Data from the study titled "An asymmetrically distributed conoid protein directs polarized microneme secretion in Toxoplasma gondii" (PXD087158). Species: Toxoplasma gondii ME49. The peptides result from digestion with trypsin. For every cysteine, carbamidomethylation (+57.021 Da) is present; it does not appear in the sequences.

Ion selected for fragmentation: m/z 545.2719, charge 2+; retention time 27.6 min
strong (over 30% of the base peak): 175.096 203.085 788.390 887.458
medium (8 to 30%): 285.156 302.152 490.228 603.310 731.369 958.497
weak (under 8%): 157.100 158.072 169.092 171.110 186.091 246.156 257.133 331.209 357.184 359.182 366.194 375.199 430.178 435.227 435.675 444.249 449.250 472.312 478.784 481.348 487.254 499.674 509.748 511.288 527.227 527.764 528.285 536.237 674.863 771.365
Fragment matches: y2+ = 246.16, y3+ = 375.20, y4+ = 490.23, y5+ = 603.31, y6+ = 731.37, y7+ = 788.39, y8+ = 887.46, y9+ = 958.50, b2+ = 203.09, b3+ = 302.15, y7-NH3+ = 771.37, y8-H2O++ = 435.23, internal-VGQ = 285.16
Interpretation: MAVGQLDEAR
Probability: 99%
Chemical formula: C44H76N14O16S | Monoisotopic mass: 1088.5284 Da | Mass error: +0.7 ppm | Matched intensity: 67% | Bonds covered: 8 of 9 | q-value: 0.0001 | Protein match: peptidylprolyl isomerase (TGME49_283850, S8F548) | Residues: 262-271